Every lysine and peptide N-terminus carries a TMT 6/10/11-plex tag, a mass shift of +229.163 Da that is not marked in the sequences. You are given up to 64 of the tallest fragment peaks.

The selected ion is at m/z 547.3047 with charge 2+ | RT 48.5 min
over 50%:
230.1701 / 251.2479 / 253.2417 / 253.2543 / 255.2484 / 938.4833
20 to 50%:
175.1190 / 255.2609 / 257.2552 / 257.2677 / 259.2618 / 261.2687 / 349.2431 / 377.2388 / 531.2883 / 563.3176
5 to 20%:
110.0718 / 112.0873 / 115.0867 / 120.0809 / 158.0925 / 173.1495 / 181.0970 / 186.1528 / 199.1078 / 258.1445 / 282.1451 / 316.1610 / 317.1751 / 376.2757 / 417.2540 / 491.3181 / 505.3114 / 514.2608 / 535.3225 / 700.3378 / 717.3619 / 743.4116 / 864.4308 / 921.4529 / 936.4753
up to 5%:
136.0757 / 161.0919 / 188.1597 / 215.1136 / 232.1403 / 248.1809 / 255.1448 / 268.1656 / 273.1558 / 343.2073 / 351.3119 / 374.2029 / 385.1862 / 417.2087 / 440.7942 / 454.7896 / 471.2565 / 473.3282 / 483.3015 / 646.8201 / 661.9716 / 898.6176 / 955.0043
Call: FWPTTGR
Chance of being right: 90%
Mods: only the fixed ones; Bond coverage: 4 of 6; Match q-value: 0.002; Observed mass: 1092.595 Da; Stretches of unproven order: P3-T5
Interpreted peaks:
230.1701 → whole tag
377.2388 → b1
563.3176 → b2
175.1190 → y1
531.2883 → y5
349.2431 → a1
514.2608 → y5-NH3
717.3619 → y6
535.3225 → a2
158.0925 → y1-NH3
112.0873 → immonium R-NH3
316.1610 → y3-NH3
743.4116 → b4-H2O
700.3378 → y6-NH3
120.0809 → immonium F
232.1403 → y2
215.1136 → y2-NH3
385.1862 → internal WPT
417.2087 → y4-NH3

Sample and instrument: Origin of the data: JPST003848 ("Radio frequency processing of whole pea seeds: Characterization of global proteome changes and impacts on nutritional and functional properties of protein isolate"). Organism: Lathyrus oleraceus subsp. oleraceus. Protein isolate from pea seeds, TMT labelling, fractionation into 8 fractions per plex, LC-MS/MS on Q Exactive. Experimental condition: material: seed protein isolate. Protease used: trypsin. Instrument: Q Exactive.